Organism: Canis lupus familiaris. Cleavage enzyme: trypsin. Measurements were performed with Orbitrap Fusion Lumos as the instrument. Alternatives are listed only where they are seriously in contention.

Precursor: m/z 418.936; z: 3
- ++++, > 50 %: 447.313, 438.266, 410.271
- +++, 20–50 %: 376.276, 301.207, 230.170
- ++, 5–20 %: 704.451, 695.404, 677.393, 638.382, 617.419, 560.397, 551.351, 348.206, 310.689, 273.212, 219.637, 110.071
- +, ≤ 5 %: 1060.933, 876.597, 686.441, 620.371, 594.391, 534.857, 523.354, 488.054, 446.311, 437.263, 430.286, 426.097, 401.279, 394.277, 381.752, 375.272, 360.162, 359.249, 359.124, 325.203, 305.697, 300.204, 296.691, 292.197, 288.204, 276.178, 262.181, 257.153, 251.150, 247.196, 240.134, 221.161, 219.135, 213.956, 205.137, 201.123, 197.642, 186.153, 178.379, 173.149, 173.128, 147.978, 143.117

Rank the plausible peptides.
  (tmt)-AHLSGLAK(tmt) | 0.99

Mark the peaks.
- 110.071: imm(H)
- 173.128: internal LS-CO
- 201.123: internal LS
- 219.637: b2++
- 230.170: tag ion
- 251.150: internal HL
- 273.212: a1+
- 276.178: b3++
- 301.207: b1+
- 310.689: b4-H2O++
- 348.206: b5++
- 359.249: y1-NH3+
- 376.276: y1+
- 410.271: a2+
- 430.286: y2-NH3+
- 438.266: b2+
- 447.313: y2+
- 523.354: a3+
- 551.351: b3+
- 560.397: y3+
- 617.419: y4+
- 620.371: b4-H2O+
- 638.382: b4+
- 677.393: b5-H2O+
- 686.441: y5-H2O+
- 695.404: b5+
- 704.451: y5+

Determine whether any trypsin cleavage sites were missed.
No.

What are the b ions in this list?
b1, b2, b3, b4 and b5.

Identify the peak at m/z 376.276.
m/z 376.276, ion y1+, the last residue (K), charge 1+.